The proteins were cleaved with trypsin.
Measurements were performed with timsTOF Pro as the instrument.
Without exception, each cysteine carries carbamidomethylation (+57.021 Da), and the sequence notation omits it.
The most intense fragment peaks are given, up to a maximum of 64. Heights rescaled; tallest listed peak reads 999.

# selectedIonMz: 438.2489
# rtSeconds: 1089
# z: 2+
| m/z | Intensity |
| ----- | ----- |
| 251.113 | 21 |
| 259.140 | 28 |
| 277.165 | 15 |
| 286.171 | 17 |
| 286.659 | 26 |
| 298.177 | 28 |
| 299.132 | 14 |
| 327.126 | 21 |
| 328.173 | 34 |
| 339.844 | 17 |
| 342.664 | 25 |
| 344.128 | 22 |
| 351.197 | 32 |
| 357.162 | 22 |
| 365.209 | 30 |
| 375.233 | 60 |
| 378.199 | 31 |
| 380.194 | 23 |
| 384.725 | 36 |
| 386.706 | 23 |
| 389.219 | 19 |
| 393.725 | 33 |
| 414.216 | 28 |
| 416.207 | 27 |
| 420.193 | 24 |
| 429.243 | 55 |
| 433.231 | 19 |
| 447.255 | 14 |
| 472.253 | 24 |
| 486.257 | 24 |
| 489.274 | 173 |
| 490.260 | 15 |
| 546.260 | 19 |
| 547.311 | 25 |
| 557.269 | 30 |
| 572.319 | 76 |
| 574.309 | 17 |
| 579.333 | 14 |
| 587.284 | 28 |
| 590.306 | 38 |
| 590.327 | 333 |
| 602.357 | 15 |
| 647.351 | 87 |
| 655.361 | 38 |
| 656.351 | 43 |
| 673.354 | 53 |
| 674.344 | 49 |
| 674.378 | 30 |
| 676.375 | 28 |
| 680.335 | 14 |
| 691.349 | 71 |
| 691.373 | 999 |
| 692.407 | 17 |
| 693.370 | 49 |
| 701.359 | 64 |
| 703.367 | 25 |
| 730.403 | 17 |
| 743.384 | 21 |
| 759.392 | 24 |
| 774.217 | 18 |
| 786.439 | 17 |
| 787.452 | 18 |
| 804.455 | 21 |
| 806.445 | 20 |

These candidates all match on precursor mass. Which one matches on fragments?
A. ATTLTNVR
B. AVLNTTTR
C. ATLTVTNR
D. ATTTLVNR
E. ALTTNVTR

Option E.

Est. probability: 99%
Matched peaks: 259.140 y2-17 | 286.171 b3 | 286.659 y5-18^2 | 375.233 y3 | 393.725 y7-18^2 | 429.243 p-18^2 | 472.253 y4-17 | 489.274 y4 | 572.319 y5-18 | 590.327 y5 | 673.354 y6-18 | 674.344 y6-17 | 691.373 y6 | 786.439 y7-18 | 804.455 y7